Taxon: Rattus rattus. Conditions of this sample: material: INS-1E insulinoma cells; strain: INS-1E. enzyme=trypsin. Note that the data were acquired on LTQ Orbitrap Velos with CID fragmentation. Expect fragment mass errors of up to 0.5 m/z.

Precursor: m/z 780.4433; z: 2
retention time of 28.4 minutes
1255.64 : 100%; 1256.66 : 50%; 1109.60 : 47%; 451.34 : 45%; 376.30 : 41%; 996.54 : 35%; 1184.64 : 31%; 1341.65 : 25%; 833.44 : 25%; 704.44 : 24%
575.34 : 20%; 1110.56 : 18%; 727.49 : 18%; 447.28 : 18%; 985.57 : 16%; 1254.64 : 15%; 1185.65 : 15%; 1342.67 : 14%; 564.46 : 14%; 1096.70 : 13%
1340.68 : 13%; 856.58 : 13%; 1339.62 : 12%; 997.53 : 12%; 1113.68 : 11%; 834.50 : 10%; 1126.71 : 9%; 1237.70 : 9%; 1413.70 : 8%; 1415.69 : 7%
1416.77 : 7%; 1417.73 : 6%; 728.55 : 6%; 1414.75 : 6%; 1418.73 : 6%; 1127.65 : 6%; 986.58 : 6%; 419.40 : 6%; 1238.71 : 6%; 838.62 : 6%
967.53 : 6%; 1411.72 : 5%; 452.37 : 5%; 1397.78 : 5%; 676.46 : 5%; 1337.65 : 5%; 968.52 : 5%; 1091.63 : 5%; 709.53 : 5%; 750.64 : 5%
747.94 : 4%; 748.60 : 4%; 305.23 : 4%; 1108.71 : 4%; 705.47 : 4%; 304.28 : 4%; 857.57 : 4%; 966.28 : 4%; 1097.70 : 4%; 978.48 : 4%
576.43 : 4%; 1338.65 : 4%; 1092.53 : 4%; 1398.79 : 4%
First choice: [+304.2054]-AAQEEYIK[+304.2054] (99%)
Modifications: an iTRAQ 8-plex tag on the N-terminus and an iTRAQ 8-plex tag on K8; Error: -6.1 ppm; Share of listed intensity explained: 58%; Cleavages seen: 7 of 7; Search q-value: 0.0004; Residues whose order the peaks leave open: none
Ions assigned:
1255.64 : 100% (?); 1256.66 : 50% (?); 1109.60 : 47% (b(7)); 451.34 : 45% (y(1)); 376.30 : 41% (b(1)); 996.54 : 35% (b(6)); 1184.64 : 31% (y(7)); 1341.65 : 25% (?); 833.44 : 25% (b(5)); 704.44 : 24% (b(4))
575.34 : 20% (b(3)); 1110.56 : 18% (b(7) M+1); 727.49 : 18% (y(3)); 447.28 : 18% (b(2)); 985.57 : 16% (y(5)); 1254.64 : 15% (?); 1185.65 : 15% (y(7) M+1); 1342.67 : 14% (?); 564.46 : 14% (y(2)); 1096.70 : 13% (y(6)-NH3)
1340.68 : 13% (?); 856.58 : 13% (y(4)); 1339.62 : 12% (?); 997.53 : 12% (b(6) M+1); 1113.68 : 11% (y(6)); 834.50 : 10% (b(5) M+1); 1126.71 : 9% (?); 1237.70 : 9% (?); 1413.70 : 8% (?); 1415.69 : 7% (?)
1416.77 : 7% (?); 1417.73 : 6% (?); 728.55 : 6% (y(3) M+1); 1414.75 : 6% (?); 1418.73 : 6% (?); 1127.65 : 6% (?); 986.58 : 6% (y(5) M+1); 419.40 : 6% (a(2)); 1238.71 : 6% (?); 838.62 : 6% (y(4)-H2O)
967.53 : 6% (y(5)-H2O); 1411.72 : 5% (?); 452.37 : 5% (y(1) M+1); 1397.78 : 5% (?); 676.46 : 5% (a(4)); 1337.65 : 5% (?); 968.52 : 5% (?); 1091.63 : 5% (b(7)-H2O); 709.53 : 5% (y(3)-H2O); 750.64 : 5% (?)
747.94 : 4% (?); 748.60 : 4% (?); 305.23 : 4% (?); 1108.71 : 4% (?); 705.47 : 4% (b(4) M+1); 304.28 : 4% (?); 857.57 : 4% (y(4) M+1); 966.28 : 4% (?); 1097.70 : 4% (y(6)-NH3 M+1); 978.48 : 4% (b(6)-H2O)
576.43 : 4% (b(3) M+1); 1338.65 : 4% (?); 1092.53 : 4% (?); 1398.79 : 4% (?)